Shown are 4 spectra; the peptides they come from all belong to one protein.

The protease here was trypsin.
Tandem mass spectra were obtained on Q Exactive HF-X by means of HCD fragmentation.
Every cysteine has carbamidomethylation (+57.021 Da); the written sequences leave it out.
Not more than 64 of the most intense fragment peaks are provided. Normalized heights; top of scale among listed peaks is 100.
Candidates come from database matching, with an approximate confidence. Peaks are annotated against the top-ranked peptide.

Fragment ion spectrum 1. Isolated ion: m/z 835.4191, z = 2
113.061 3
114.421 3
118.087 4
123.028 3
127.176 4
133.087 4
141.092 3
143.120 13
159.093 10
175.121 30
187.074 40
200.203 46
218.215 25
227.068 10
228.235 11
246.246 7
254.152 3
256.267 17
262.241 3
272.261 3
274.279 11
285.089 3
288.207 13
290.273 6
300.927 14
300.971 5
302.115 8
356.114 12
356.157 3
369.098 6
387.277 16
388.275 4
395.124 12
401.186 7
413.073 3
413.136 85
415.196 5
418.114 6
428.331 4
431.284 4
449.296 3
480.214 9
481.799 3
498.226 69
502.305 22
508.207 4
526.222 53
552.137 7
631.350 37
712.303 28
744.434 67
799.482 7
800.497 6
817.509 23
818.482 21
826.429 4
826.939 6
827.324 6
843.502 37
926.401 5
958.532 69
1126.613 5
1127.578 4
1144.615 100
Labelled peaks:
* 175.121 = y1
* 288.207 = y2
* 387.277 = y3
* 502.305 = y4
* 631.350 = y5
* 744.434 = y6
* 843.502 = y7
* 958.532 = y8
* 1144.615 = y9
* 227.068 = b2
* 356.114 = b3
* 413.136 = b4
* 526.222 = b5
* 712.303 = b6
* 827.324 = b7
* 926.401 = b8
* 1126.613 = y9-H2O
* 1127.578 = y9-NH3
* 395.124 = b4-H2O
* 508.207 = b5-H2O
* 498.226 = a5
* 187.074 = internal EG
* 302.115 = internal WD
* 401.186 = internal WDV
* 159.093 = Imm-W
Top candidate: [-17.0265]-QDEGIWDVLEDVIR (99%)

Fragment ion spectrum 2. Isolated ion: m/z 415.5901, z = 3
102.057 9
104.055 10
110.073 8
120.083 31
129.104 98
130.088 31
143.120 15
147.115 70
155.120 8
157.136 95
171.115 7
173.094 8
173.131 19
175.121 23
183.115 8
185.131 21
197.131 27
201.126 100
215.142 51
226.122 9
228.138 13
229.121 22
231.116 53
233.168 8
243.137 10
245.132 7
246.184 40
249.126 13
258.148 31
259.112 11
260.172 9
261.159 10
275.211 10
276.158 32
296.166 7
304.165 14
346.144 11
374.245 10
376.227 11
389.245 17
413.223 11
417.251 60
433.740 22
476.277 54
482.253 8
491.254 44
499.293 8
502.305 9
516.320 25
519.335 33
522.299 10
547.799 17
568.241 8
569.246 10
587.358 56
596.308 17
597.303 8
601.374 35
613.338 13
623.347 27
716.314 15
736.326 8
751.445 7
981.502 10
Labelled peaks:
* 147.115 = y1
* 275.211 = y2
* 519.335 = y4
* 260.172 = y4(2+)
* 499.293 = b4
* 613.338 = b5
* 129.104 = y1-H2O
* 130.088 = y1-NH3
* 502.305 = y4-NH3
* 596.308 = b5-NH3
* 102.057 = Imm-E
* 120.083 = Imm-F
Top candidate: KQEINLPFKK (98%)

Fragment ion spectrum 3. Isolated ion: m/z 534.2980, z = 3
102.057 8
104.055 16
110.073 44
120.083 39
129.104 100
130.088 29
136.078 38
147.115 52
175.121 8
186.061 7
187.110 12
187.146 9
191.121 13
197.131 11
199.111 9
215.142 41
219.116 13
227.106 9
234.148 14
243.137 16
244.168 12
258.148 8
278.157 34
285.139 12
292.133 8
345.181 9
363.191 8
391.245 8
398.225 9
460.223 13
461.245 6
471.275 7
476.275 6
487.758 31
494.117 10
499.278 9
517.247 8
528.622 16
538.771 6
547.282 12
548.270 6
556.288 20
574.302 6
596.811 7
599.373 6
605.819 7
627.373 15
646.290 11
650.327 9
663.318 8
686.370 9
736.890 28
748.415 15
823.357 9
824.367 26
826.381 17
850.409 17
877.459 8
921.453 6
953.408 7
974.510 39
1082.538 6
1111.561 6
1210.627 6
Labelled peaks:
* 147.115 = y1
* 278.157 = y2
* 391.245 = y3
* 748.415 = y7
* 877.459 = y8
* 974.510 = y9
* 487.758 = y9(2+)
* 686.370 = y12(2+)
* 736.890 = y13(2+)
* 627.373 = b5
* 1111.561 = b10
* 556.288 = b10(2+)
* 1210.627 = b11
* 605.819 = b11(2+)
* 129.104 = y1-H2O
* 130.088 = y1-NH3
* 547.282 = b10-H2O(2+)
* 596.811 = b11-H2O(2+)
* 599.373 = a5
* 528.622 = p-NH3(3+)
* 187.110 = internal SV
* 187.146 = internal TI-CO
* 197.131 = internal TI-H2O
* 199.111 = internal PE-CO
* 215.142 = internal TI
* 227.106 = internal PE
* 285.139 = internal FH
* 398.225 = internal IFH
* 102.057 = Imm-E
* 104.055 = Imm-M
* 110.073 = Imm-H
* 120.083 = Imm-F
Top candidate: KTIFHPENGSVIMK (99%)

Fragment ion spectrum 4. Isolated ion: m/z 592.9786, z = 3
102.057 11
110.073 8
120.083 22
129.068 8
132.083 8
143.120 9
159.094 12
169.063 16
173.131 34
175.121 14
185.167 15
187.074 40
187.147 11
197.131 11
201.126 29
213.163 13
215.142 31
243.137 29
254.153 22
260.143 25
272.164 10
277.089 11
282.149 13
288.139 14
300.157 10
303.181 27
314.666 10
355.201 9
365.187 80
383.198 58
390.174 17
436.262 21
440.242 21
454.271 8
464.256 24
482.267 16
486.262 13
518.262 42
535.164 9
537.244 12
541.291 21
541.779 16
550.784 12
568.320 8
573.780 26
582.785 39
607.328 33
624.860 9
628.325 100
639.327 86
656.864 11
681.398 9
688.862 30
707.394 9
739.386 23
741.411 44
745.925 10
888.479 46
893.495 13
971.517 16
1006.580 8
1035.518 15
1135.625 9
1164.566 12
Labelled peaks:
* 175.121 = y1
* 303.181 = y3
* 440.242 = y4
* 541.291 = y5
* 628.325 = y6
* 314.666 = y6(2+)
* 741.411 = y7
* 888.479 = y8
* 1035.518 = y9
* 518.262 = y9(2+)
* 1164.566 = y10
* 582.785 = y10(2+)
* 639.327 = y11(2+)
* 688.862 = y12(2+)
* 739.386 = y13(2+)
* 187.074 = b2
* 300.157 = b3
* 971.517 = y9-CH4SO
* 486.262 = y9-CH4SO(2+)
* 550.784 = y10-CH4SO(2+)
* 573.780 = y10-H2O(2+)
* 607.328 = y11-CH4SO(2+)
* 656.864 = y12-CH4SO(2+)
* 169.063 = b2-H2O
* 282.149 = b3-H2O
* 383.198 = b4-H2O
* 482.267 = b5-H2O
* 102.057 = a1
* 272.164 = a3
* 129.068 = internal GA
* 173.131 = internal TV-CO
* 185.167 = internal VL-CO
* 187.147 = internal LT-CO
* 197.131 = internal LT-H2O
* 201.126 = internal TV
* 213.163 = internal VL
* 215.142 = internal LT
* 243.137 = internal LE
* 277.089 = internal EM[+15.9949]
* 390.174 = internal LEM[+15.9949]
* 537.244 = internal LEM[+15.9949]F
* 110.073 = Imm-H
* 120.083 = Imm-F
Top candidate: EGLTVLEM[+15.9949]FISTHGAR (99%)

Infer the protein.
DNA-directed RNA polymerase subunit beta' (rpoC, A0A2R7ZTM7, Carnobacterium divergens).

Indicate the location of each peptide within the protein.
QDEGIWDVLEDVIR (393-406), KQEINLPFKK (608-617), EGLTVLEMFISTHGAR (769-784), KTIFHPENGSVIMK (850-863).

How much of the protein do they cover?
54 of 1209 residues (4%).